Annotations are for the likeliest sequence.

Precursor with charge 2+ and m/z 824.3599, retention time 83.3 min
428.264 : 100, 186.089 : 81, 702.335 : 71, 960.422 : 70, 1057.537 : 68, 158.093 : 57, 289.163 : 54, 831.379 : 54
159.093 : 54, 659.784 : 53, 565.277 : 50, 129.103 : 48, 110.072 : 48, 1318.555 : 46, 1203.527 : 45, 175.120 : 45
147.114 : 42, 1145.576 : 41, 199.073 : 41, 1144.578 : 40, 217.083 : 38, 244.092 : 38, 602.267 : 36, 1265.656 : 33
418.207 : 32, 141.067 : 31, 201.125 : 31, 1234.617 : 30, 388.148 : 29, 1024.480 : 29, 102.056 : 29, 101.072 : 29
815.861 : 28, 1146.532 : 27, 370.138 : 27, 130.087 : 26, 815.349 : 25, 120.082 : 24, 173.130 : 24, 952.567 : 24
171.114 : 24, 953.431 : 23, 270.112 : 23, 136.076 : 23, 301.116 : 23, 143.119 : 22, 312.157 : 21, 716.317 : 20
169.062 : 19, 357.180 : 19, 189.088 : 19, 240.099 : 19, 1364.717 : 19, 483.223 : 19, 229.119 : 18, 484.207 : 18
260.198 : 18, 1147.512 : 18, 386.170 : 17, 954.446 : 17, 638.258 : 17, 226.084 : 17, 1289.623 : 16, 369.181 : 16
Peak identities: 175.120 y1+ +R, 289.163 y2+ +N, 418.207 y3+ +E, 565.277 y4+ +F, 702.335 y5+ +H, 831.379 y6+ +E, 960.422 y7+ +E, 1203.527 y9+ +GW, 602.267 y9++, 1318.555 y10+ +D, 659.784 y10++, 716.317 y11++ +L, 217.083 b2+ +ES, 158.093 y1-NH3+, 199.073 b2-H2O+, 312.157 b3-H2O+, 484.207 b5-H2O+, 102.056 a1+, 189.088 a2+, 815.349 p-H2O++, 173.130 int SL-CO, 201.125 int SL, 229.119 int LD, 110.072 Imm-H, 120.082 Imm-F, 159.093 Imm-W
Assignment: ESLDGWEEHFENR
How sure: confident, 99%
Mods: none; Precursor error: +5.5 ppm; Explained intensity: 47%; Bonds covered: 10 of 12; Protein match: Dap1p (DAP1, Q5A6R5); Organism: Candida albicans; Order not fixed by the main ion series: E1-S2, G5-W6
Likely interfering peptide: NADSLSPQEQEWLK, charge 2, m/z 822.90; its peaks: 147.114 y1+, 186.089 b2+, 260.198 y2+, 301.116 b3+, 388.148 b4+, 1057.537 y8+, 1144.578 y9+

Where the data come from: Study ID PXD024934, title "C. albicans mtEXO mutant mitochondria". Taxon: Candida albicans. Recorded for this sample: material: isolated mitochondria; extract: FASP trypsin digest. enzyme=trypsin. The measurements used LTQ Orbitrap Elite as the mass spectrometer and HCD for fragmentation.